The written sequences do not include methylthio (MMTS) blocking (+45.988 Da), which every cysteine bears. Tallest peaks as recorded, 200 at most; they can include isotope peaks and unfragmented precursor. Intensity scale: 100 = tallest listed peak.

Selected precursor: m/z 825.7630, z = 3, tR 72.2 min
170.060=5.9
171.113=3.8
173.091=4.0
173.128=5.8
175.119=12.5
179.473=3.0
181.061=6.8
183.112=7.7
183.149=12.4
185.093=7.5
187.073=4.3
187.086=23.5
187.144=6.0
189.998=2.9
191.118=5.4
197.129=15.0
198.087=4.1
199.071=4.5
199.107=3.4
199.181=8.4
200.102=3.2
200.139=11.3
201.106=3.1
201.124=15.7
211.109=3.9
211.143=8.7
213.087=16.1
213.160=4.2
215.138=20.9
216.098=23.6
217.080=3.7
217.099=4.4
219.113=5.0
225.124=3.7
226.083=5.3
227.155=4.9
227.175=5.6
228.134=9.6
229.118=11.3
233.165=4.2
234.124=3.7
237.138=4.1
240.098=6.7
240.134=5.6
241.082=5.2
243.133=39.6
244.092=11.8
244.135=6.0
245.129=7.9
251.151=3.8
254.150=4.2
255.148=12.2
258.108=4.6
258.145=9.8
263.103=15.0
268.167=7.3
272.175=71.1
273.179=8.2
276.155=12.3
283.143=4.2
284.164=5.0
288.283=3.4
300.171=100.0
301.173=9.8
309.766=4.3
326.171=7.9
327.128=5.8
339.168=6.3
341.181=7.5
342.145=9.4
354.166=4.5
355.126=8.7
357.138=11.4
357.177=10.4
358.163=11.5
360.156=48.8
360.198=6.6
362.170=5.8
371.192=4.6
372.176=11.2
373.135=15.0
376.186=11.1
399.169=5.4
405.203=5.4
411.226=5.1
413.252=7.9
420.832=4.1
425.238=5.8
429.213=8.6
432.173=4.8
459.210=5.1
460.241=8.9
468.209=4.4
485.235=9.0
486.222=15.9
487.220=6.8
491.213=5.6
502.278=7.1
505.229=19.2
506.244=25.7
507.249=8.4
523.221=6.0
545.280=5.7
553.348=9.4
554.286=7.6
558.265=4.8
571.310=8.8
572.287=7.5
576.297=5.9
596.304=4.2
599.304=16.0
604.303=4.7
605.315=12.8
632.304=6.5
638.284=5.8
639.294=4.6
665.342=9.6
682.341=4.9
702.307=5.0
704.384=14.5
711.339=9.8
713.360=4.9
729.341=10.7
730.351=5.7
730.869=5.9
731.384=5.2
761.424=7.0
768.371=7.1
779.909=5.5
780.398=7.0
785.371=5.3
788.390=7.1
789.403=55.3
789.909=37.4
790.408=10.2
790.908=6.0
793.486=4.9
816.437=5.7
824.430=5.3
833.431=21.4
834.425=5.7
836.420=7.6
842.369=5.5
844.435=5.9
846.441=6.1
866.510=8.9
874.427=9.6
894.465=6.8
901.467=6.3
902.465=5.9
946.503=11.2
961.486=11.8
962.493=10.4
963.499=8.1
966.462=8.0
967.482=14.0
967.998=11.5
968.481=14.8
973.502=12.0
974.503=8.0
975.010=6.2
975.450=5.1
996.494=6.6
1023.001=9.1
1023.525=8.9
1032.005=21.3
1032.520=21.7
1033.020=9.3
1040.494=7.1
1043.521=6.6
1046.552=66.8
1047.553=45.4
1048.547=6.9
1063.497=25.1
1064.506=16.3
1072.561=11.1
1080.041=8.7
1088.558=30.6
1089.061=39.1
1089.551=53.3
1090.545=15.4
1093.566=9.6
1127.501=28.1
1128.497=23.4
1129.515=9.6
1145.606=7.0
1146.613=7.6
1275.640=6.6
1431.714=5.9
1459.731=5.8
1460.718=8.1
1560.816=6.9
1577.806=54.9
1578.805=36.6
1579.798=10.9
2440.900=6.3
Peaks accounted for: y2 +EK 276.16, y3 +E 405.20, y4 +T 506.24, y5 +V 605.32, y6 +V 704.38, y7 +E 833.43, y8 +I 946.50, y9 +F 1093.57, y14 1577.81, y14 2+ 789.40, y17 2+ +ENL 967.48, y18 2+ +E 1032.01, y19 2+ +L 1088.56, b2 +LW 300.17, b3 +L 413.25, b6 +EEN 785.37, y2-H2O 258.15, y14-H2O 2+ 780.40, y16-NH3 2+ 894.47, y18-H2O 2+ 1023.00, y19-NH3 2+ 1080.04, b6-NH3 768.37, a2 272.18, internal LPG 268.17, internal ENL-H2O 339.17, internal LEE-H2O 354.17, internal EEN-H2O 355.13, internal PGSD 357.14, internal ENL 357.18, internal LEE 372.18, internal EEN 373.14, internal WLE 429.21, internal VTEE 459.21, internal PGSDK 485.24, internal LEEN 486.22, internal PGSDKF 632.30, a2 isotope 273.18, b2 isotope 301.17, y4 isotope 507.25, y14 2+ isotope 789.91, y14 2+ 2nd isotope 790.41, y14 2+ 3rd isotope 790.91, y19 2+ isotope 1089.06, y14 isotope 1578.81, y14 2nd isotope 1579.80
Sequence: LWLEENLPGSDKFIEVVTEEK (0.99)
Mods: none
Monoisotopic mass: 2474.2581 Da
Matched intensity: 36%
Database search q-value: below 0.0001
Observed mass: 2474.267 Da
Stretches of unproven order: L1-W2, E5-N6, P8-K12, E20-K21

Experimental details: Organism of origin: Diaphorina citri. Whole psyllids cryoground, TCA/acetone precipitation, urea/TEAB resuspension, DTT reduction, MMTS alkylation, trypsin digestion, MCX SPE cleanup; LC-MS/MS on a Q Exactive. The enzyme used for digestion was trypsin. The instrument used was Q Exactive.